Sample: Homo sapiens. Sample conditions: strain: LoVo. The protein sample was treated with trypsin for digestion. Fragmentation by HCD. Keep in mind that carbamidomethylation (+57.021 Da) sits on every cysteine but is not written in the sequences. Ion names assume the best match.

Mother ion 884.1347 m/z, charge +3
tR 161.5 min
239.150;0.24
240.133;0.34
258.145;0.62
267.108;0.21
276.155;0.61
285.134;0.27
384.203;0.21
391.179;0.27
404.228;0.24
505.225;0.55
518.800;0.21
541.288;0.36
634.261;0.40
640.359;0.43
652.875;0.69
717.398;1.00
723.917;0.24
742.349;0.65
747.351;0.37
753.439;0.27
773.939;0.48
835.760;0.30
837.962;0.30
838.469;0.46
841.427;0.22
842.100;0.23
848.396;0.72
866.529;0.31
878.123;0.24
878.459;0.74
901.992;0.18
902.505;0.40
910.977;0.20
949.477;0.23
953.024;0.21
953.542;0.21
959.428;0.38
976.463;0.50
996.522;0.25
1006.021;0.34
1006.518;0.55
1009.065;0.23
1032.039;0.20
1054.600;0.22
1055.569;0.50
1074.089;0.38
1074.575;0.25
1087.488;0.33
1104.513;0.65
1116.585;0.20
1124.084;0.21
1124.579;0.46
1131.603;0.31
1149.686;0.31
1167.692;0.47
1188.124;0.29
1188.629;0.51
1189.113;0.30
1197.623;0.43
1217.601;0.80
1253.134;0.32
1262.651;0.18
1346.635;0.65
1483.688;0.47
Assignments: b2-18 = 239.150; b2-17 = 240.133; y2-18 = 258.145; internal-HE = 267.108; y2 = 276.155; internal-FH = 285.134; internal-FHV = 384.203; y3 = 391.179; b3 = 404.228; y4 = 505.225; b9-18^2 = 518.800; b4 = 541.288; y5 = 634.261; b5 = 640.359; b11^2 = 652.875; b12^2 = 717.398; y12^2 = 742.349; y6 = 747.351; b6 = 753.439; b13^2 = 773.939; b14^2 = 837.962; b14^2 iso1 = 838.469; y7 = 848.396; b7 = 866.529; prec-18^3 = 878.123; prec-17^3 = 878.459; b15^2 = 901.992; y16^2 = 949.477; b8 = 953.542; y8-17 = 959.428; y8 = 976.463; y17^2 = 1006.021; y17^2 iso1 = 1006.518; b17^2 = 1009.065; b9 = 1054.600; y18^2 = 1055.569; y9-17 = 1087.488; y9 = 1104.513; y19^2 = 1124.084; y19^2 iso1 = 1124.579; b10-18 = 1149.686; b10 = 1167.692; b20^2 = 1188.124; y20-18^2 = 1188.629; y20-17^2 = 1189.113; y20^2 = 1197.623; y10 = 1217.601; y21-17^2 = 1253.134; y11 = 1346.635; y12 = 1483.688
Leading candidate: KQFHVLLSTIHELQQTLENDEK
Probability correct: 0.99
Matched intensity: 85%
Backbone bonds with an ion: 19 of 21
Organism: Homo sapiens
Order not fixed by the main ion series: K1-Q2, E21-K22